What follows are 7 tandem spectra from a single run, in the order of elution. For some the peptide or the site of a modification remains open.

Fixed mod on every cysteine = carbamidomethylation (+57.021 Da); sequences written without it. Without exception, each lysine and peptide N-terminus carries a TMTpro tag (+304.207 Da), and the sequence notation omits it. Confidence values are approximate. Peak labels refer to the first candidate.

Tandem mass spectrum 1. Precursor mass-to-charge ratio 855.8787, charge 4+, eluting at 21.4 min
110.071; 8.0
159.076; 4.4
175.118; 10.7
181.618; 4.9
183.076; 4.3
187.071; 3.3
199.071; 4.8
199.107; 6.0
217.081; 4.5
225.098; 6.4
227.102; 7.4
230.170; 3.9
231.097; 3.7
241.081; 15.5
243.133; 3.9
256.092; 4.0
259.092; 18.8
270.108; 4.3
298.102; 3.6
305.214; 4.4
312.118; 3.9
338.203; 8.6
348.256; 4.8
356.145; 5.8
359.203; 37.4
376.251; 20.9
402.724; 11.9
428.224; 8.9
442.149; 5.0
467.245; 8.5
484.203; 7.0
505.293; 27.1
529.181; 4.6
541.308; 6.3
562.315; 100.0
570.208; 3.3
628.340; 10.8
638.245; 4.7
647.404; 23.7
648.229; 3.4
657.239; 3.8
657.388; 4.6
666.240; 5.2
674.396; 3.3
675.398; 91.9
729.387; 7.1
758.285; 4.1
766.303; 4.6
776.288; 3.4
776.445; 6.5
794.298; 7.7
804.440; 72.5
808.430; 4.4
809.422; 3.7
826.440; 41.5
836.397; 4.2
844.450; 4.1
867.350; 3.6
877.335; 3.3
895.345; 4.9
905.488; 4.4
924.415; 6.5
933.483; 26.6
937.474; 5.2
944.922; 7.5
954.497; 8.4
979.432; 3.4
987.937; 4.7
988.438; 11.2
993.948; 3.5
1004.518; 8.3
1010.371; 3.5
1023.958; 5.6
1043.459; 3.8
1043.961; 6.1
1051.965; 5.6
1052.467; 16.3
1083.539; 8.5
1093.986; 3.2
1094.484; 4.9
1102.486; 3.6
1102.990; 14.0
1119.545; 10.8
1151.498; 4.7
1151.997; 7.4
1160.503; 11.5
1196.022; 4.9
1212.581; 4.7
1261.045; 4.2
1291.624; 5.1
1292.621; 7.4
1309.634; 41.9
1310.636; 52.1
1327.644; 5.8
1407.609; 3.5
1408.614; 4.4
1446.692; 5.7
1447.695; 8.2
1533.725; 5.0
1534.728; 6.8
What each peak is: 562.315 (b3); 675.398 (b4); 804.440 (b5); 1310.636 (y12-H3PO4 M+1); 1309.634 (y12-H3PO4); 826.440 (y8-H3PO4); 359.203 (y3); 505.293 (b2); 933.483 (b6); 647.404 (a4); 376.251 (b1); 259.092 (int. EE); 1052.467 (y9); 241.081 (int. EE-H2O); 1119.545 (b8); 628.340 (y6-H3PO4); 175.118 (y1); 428.224 (y4-H3PO4); 1083.539 (y10-H3PO4); 954.497 (y9-H3PO4); 1004.518 (b7); 1447.695 (y13-H3PO4 M+1); 110.071 (imm H); 227.102 (int. PE); 729.387 (y7-H3PO4); 484.203 (int. PEEQ); 1534.728 (y14-H3PO4 M+1); 776.445 (a5); 924.415 (y8); 225.098 (int. HS); 541.308 (y5-H3PO4); 199.107 (int. PT); 356.145 (int. PEE); 1446.692 (y13-H3PO4); 1051.965 (y20-H3PO4(2+)); 442.149 (int. SGCH); 1533.725 (y14-H3PO4); 199.071 (int. DT-H2O); 348.256 (a1); 987.937 (y18-H3PO4(2+)); 1212.581 (y11-H3PO4); 657.388 (b4-H2O); 217.081 (int. DT); 1408.614 (y12 M+1); 905.488 (a6); 159.076 (int. TG); 305.214 (intact tag); 243.133 (int. LE); 231.097 (int. EE-CO); 1102.486 (y21-H3PO4(2+)); 1407.609 (y12); 187.071 (int. EG)
Top hit: AEGLEEADTGASGCHSHPEEQPTSIS[Phospho]PSR
Estimated probability: 98%
Matched intensity: 76% | Protein match: Melanophilin (MLPH, Q9BV36) | Protein's organism: Homo sapiens | Residues the ladder does not order: T9-H17, P18-E20, P22-S26, P27-S28

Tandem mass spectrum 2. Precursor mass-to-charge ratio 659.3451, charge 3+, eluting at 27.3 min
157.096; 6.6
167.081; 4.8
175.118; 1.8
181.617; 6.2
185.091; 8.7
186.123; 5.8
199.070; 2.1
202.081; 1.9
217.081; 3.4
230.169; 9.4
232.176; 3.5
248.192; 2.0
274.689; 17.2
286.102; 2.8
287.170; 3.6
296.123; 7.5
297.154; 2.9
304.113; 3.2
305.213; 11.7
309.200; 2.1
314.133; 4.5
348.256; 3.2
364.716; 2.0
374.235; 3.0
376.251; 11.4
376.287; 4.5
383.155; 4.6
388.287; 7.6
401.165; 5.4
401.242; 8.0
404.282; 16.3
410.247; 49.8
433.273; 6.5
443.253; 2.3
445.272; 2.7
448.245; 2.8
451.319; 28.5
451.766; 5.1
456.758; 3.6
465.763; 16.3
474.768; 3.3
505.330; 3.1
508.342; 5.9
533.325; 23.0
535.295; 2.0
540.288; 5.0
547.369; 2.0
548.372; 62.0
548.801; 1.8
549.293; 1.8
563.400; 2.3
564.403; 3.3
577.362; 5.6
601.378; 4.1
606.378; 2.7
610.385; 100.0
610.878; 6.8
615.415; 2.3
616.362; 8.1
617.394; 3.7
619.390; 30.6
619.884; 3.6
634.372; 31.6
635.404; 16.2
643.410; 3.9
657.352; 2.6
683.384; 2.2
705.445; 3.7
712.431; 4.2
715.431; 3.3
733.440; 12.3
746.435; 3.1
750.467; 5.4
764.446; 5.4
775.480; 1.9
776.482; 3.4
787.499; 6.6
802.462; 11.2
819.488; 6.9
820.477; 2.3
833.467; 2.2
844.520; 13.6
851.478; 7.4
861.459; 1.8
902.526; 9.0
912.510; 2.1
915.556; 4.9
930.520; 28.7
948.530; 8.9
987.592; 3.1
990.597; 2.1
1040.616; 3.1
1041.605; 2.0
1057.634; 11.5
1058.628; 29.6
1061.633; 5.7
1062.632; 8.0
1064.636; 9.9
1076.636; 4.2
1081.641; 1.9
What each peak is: 548.372 (y2); 634.372 (b3); 930.520 (b6-H3PO4); 451.319 (y1); 533.325 (b2); 274.689 (y2(2+)); 404.282 (b1); 465.763 (y6-H2O(2+)); 635.404 (y3); 733.440 (b4); 305.213 (intact tag); 802.462 (b5-H3PO4); 948.530 (y6); 616.362 (b3-H2O); 296.123 (int. PSE-H2O); 851.478 (y5); 401.165 (int. PSES); 764.446 (y4); 314.133 (int. PSE); 376.287 (a1); 617.394 (y3-H2O); 705.445 (a4); 715.431 (b4-H2O); 474.768 (y6(2+)); 304.113 (int. SES); 746.435 (y4-H2O); 505.330 (a2); 286.102 (int. SES-H2O); 606.378 (a3); 833.467 (y5-H2O); 309.200 (y3-H2O(2+))
Top hit: VETVS[Phospho]QPSESPK
Estimated probability: 75%
Other contenders: VETVSQPS[Phospho]ESPK 20%
Protein match: Protein SCAF11 (SCAF11, Q99590) | Protein's organism: Homo sapiens

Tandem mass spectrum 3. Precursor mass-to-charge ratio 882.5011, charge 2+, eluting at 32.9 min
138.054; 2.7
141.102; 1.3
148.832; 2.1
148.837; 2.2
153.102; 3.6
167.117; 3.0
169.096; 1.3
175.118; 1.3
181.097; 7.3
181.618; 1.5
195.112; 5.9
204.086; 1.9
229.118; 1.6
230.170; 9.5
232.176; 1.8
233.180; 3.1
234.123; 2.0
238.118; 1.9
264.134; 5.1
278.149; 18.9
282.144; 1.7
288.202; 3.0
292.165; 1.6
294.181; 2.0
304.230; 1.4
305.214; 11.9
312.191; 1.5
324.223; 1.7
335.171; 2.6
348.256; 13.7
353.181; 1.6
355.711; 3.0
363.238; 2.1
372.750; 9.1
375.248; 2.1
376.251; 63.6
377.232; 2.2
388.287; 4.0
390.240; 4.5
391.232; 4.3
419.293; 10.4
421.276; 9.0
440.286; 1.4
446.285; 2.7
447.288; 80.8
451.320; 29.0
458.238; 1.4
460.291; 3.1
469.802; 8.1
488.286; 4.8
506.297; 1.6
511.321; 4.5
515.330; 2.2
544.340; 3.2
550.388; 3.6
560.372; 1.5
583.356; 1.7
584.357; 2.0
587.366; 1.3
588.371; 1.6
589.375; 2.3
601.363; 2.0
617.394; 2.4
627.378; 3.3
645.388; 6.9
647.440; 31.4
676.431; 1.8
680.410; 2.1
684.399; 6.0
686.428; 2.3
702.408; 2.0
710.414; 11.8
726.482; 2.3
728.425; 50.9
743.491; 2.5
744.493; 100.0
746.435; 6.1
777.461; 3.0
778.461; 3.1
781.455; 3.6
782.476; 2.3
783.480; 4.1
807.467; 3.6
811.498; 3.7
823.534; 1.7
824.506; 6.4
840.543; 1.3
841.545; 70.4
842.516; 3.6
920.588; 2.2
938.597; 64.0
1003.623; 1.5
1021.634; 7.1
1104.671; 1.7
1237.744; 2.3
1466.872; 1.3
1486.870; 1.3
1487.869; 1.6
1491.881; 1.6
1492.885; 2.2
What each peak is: 744.493 (y4); 447.288 (b2); 841.545 (y5); 938.597 (y6); 376.251 (b1); 728.425 (b5-H3PO4); 647.440 (y3); 451.320 (y1); 348.256 (a1); 305.214 (intact tag); 419.293 (a2); 421.276 (y5(2+)); 469.802 (y6(2+)); 1021.634 (y7-H3PO4); 645.388 (b4); 195.112 (int. PP); 488.286 (int. PPPPV); 511.321 (y7-H3PO4(2+)); 391.232 (int. PPPV); 550.388 (y2); 627.378 (b4-H2O); 544.340 (b3); 167.117 (int. PP-CO); 617.394 (a4); 726.482 (y4-H2O); 294.181 (int. PPV); 292.165 (int. PPP); 169.096 (int. AP); 141.102 (int. AP-CO)
Top hit: AAPTT[Phospho]PPPPVK
Estimated probability: 99%
Matched intensity: 73% | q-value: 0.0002 | Protein match: NCK-interacting protein with SH3 domain (NCKIPSD, Q9NZQ3) | Protein's organism: Homo sapiens | Residues the ladder does not order: none

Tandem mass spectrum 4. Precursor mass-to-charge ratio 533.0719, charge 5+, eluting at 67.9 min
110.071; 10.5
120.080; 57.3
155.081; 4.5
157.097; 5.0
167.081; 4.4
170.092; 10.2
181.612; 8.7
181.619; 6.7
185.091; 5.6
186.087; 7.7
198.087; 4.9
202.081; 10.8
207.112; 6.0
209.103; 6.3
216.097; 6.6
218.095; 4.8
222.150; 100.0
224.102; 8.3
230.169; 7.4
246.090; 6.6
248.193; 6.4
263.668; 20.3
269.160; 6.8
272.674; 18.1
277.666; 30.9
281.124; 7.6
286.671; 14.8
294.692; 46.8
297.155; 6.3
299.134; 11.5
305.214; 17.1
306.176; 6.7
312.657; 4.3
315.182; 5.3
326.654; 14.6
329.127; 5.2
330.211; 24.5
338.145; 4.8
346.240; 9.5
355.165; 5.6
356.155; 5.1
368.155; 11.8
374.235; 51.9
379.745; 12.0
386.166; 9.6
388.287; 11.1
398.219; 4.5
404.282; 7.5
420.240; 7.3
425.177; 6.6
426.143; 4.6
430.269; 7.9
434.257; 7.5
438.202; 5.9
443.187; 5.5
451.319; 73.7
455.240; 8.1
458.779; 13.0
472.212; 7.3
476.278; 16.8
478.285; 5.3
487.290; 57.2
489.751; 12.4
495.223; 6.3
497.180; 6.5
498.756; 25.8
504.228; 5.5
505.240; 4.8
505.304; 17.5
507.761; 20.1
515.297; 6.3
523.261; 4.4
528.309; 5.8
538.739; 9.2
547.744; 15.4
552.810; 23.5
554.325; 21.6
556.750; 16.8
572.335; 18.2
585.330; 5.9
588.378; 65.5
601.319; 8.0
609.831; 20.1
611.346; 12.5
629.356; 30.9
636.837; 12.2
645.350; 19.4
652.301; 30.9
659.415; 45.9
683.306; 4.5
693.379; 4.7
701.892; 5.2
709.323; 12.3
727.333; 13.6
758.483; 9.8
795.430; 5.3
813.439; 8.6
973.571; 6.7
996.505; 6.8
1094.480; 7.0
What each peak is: 451.319 (y1); 588.378 (y2); 120.080 (imm F); 487.290 (y7(2+)); 294.692 (y2(2+)); 659.415 (y3); 652.301 (b3-H2O); 629.356 (b4-H3PO4); 330.211 (y3(2+)); 552.810 (y8(2+)); 609.831 (y9(2+)); 645.350 (y10(2+)); 572.335 (b3-H3PO4); 305.214 (intact tag); 727.333 (b4); 458.779 (y6(2+)); 709.323 (b4-H2O); 636.837 (y10-NH3(2+)); 379.745 (y4(2+)); 299.134 (int. PSN); 202.081 (int. SN); 110.071 (imm H); 758.483 (y4); 386.166 (int. PSNS); 813.439 (b6-H3PO4); 601.319 (y9-NH3(2+)); 430.269 (y5(2+)); 186.087 (int. AN); 281.124 (int. PSN-H2O); 472.212 (b1); 1094.480 (b8-H2O); 973.571 (y7); 216.097 (int. GGT); 246.090 (int. NM); 209.103 (int. AH); 185.091 (int. PS); 478.285 (y7-H2O(2+)); 701.892 (y11(2+)); 356.155 (int. GPSN); 157.097 (int. PS-CO); 198.087 (int. GGT-H2O); 218.095 (int. NM-CO); 693.379 (y11-NH3(2+)); 155.081 (int. GP); 167.081 (int. PS-H2O)
Top hit: S[Phospho]PTGPSNSFLANMGGTVAHK
Estimated probability: 99%
Matched intensity: 54% | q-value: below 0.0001 | Protein match: Splicing factor 45 (RBM17, Q96I25) | Protein's organism: Homo sapiens | Residues the ladder does not order: P2-G4, P5-F9

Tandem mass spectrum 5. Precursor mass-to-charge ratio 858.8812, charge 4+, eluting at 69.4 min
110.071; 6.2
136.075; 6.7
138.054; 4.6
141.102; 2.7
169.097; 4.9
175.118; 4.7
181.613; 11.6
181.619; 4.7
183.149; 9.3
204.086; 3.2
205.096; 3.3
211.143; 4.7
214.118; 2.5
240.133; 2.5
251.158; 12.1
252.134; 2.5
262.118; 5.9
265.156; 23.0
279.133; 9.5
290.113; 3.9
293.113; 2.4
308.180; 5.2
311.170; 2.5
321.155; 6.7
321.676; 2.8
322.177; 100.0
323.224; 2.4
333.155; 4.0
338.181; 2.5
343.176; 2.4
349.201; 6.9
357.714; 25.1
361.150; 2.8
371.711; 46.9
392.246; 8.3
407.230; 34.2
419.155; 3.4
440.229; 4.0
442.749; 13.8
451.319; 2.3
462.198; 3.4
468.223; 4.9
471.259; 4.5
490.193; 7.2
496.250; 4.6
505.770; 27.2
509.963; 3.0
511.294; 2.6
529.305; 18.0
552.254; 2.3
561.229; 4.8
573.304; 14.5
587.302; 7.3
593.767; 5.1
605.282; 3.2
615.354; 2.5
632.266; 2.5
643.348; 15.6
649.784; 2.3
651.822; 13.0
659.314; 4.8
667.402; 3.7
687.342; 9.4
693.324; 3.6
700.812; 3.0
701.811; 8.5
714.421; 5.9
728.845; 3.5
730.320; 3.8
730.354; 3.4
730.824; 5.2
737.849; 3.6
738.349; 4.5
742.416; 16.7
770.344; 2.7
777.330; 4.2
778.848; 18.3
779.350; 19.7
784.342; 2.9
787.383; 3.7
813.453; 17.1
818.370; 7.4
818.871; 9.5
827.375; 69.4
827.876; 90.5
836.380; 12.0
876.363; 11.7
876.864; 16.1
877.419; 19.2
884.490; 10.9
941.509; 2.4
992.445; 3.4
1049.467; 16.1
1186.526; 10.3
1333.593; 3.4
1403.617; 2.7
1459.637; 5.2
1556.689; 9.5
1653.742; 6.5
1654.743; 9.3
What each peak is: 322.177 (b3(2+)); 827.876 (y15-H3PO4(2+) M+1); 827.375 (y15-H3PO4(2+)); 371.711 (b4(2+)); 407.230 (b5(2+)); 505.770 (b8-H3PO4(2+)); 265.156 (b2(2+)); 779.350 (y14-H3PO4(2+) M+1); 877.419 (y7); 778.848 (y14-H3PO4(2+)); 529.305 (b2); 813.453 (b5); 742.416 (b4); 876.864 (y15(2+) M+1); 1049.467 (y9); 643.348 (b3); 442.749 (b6(2+)); 651.822 (b10-H3PO4(2+)); 876.363 (y15(2+)); 884.490 (b6); 1186.526 (y10); 1556.689 (y14-H3PO4); 687.342 (b11-H3PO4(2+)); 1654.743 (y15-H3PO4 M+1); 183.149 (int. PL-CO); 701.811 (y12-H3PO4(2+)); 392.246 (b1); 587.302 (b9-H3PO4(2+)); 321.155 (y2-NH3); 136.075 (imm Y); 1653.742 (y15-H3PO4); 110.071 (imm H); 714.421 (a4); 730.824 (y13-H3PO4(2+) M+1); 1459.637 (y13-H3PO4); 593.767 (y10(2+)); 169.097 (int. AP); 659.314 (y5); 175.118 (y1); 211.143 (int. PL); 496.250 (y4); 471.259 (b7(2+)); 730.320 (y13-H3PO4(2+)); 730.354 (y6); 1333.593 (y11); 992.445 (y8); 700.812 (b10(2+)); 141.102 (int. AP-CO); 1403.617 (y26-H3PO4(2+)); 511.294 (b2-H2O); 615.354 (a3); 214.118 (int. NV); 252.134 (int. PPG); 338.181 (y2); 293.113 (int. YE); 941.509 (b7)
Top hit: SHNVAAGS[Phospho]YEAPLPPGS[Phospho]FHGDFAYGTYR
Estimated probability: 99%
Matched intensity: 77% | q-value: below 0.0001 | Protein match: Protein transport protein Sec16A (SEC16A, O15027) | Protein's organism: Homo sapiens | Residues the ladder does not order: S8-E10, A11-L13, P14-S17, G25-T26

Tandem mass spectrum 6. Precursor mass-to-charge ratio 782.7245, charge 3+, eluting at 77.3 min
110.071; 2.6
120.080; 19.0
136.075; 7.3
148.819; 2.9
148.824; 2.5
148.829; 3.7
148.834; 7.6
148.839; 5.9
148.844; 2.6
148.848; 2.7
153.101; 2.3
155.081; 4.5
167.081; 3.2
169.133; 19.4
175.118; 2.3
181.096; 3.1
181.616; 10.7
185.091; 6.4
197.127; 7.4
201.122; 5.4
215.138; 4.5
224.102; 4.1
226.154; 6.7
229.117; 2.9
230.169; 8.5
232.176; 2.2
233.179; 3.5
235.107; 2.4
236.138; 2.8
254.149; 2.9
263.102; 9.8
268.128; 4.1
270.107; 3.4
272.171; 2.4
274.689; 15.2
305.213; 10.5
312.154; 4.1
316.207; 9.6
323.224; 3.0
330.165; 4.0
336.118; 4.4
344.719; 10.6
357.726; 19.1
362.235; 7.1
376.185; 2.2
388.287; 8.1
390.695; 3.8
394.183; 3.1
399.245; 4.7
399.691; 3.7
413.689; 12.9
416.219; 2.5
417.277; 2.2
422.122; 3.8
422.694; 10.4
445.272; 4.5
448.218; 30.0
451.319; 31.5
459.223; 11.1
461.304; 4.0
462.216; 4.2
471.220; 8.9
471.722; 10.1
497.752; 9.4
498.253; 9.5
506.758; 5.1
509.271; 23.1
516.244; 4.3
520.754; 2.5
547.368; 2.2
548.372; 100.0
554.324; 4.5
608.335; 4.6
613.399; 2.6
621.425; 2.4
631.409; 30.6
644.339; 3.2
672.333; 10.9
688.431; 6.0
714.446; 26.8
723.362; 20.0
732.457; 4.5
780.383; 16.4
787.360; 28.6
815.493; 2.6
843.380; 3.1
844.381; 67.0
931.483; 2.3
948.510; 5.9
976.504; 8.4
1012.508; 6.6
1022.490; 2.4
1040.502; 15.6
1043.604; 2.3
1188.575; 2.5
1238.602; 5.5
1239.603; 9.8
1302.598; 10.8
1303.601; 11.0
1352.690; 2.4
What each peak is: 548.372 (y2); 844.381 (b5); 451.319 (y1); 631.409 (y3-H3PO4); 787.360 (b4); 509.271 (b2); 723.362 (b4-CH4SO); 169.133 (int. PV-CO); 120.080 (imm F); 780.383 (b5-CH4SO); 1040.502 (b7); 274.689 (y2(2+)); 459.223 (int. PVFD); 1303.601 (b9 M+1); 672.333 (b3); 1302.598 (b9); 305.213 (intact tag); 263.102 (int. FD); 316.207 (y3-H3PO4(2+)); 976.504 (b7-CH4SO); 197.127 (int. PV); 136.075 (imm Y); 362.235 (b1); 1012.508 (a7); 1238.602 (b9-CH4SO); 201.122 (int. DL-CO); 608.335 (b3-CH4SO); 215.138 (int. LT); 445.272 (b2-CH4SO); 732.457 (y4-H3PO4); 155.081 (int. GP); 336.118 (int. YDG); 312.154 (int. DLT-H2O); 330.165 (int. DLT); 270.107 (int. DGP); 644.339 (a3); 229.117 (int. DL); 254.149 (int. GPV); 235.107 (int. FD-CO); 1022.490 (b7-H2O); 931.483 (y5); 376.185 (int. FDL)
Top hit: GM[Oxidation]YDGPVFDLTTT[Phospho]PK
Estimated probability: 99%
Matched intensity: 62% | Protein match: Dihydropyrimidinase-related protein 3 (DPYSL3, Q14195) | Protein's organism: Homo sapiens | Residues the ladder does not order: P6-V7, F8-D9, T11-T13

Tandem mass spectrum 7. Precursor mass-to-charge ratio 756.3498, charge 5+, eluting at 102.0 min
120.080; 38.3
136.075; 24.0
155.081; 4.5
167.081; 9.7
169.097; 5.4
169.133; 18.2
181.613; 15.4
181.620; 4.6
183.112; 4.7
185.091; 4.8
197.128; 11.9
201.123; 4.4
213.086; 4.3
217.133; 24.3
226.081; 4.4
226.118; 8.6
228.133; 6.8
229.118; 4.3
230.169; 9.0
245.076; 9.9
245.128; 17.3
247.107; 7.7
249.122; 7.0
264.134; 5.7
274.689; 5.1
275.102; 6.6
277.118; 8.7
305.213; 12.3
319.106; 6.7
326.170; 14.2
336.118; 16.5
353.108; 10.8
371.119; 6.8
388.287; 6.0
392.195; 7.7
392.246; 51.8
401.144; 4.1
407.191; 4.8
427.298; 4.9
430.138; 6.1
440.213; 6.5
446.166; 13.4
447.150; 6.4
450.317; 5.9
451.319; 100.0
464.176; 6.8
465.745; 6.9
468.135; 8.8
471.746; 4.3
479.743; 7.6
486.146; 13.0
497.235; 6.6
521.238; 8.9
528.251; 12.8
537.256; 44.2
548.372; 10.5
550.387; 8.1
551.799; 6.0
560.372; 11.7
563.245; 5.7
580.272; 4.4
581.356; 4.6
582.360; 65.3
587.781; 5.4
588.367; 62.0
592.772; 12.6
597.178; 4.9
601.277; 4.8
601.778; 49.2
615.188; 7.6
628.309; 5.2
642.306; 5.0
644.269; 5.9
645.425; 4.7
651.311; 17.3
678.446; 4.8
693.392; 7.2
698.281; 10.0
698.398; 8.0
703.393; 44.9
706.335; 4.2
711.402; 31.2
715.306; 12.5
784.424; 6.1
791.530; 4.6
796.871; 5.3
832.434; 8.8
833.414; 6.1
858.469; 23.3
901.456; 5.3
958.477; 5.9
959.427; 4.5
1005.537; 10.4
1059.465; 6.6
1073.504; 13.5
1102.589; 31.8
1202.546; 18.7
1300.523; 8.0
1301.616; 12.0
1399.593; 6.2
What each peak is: 451.319 (y1); 582.360 (y2); 588.367 (b3); 392.246 (b1); 703.393 (b4); 120.080 (imm F); 1102.589 (y6); 711.402 (y3); 217.133 (int. PF-CO); 136.075 (imm Y); 858.469 (y4); 1202.546 (b9-H3PO4); 169.133 (int. PV-CO); 245.128 (int. PF); 336.118 (int. YGD); 326.170 (int. PVE); 1073.504 (b8-H3PO4); 305.213 (intact tag); 1301.616 (b10-H3PO4); 197.128 (int. PV); 560.372 (a3); 1005.537 (y5); 245.076 (int. DE); 521.238 (int. PFFE); 832.434 (b5); 277.118 (int. FE); 1300.523 (b9); 392.195 (int. PFF); 693.392 (y3-H2O); 249.122 (int. FE-CO); 464.176 (int. QYGD); 228.133 (int. VQ); 319.106 (int. NGM[Oxidation]); 497.235 (int. PVENG); 440.213 (int. PVEN); 1399.593 (b10); 551.799 (y6(2+)); 644.269 (int. PVENGM[Oxidation]); 958.477 (y14(2+)); 169.097 (int. AP); 901.456 (b6-H3PO4); 201.123 (int. EV-CO); 229.118 (int. EV)
Top hit: SPVDES[Phospho]GDEVQYGDVPVENGM[Oxidation]APFFEMK
Estimated probability: 99%
Matched intensity: 62% | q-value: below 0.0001 | Protein match: Palladin (PALLD, Q8WX93) | Protein's organism: Homo sapiens | Residues the ladder does not order: P2-V3, S6-E9, Q11-D14, V15-A22

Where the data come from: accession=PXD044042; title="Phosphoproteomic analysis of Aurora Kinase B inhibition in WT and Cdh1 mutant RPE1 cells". Sample from Homo sapiens. The sample: strain: RPE1; material: cells; tmt mix: wild type and Cdh1 mutant, barasertib and untreated. Peptides were generated by digestion with trypsin. Acquisition details: instrument Orbitrap Eclipse, fragmentation HCD.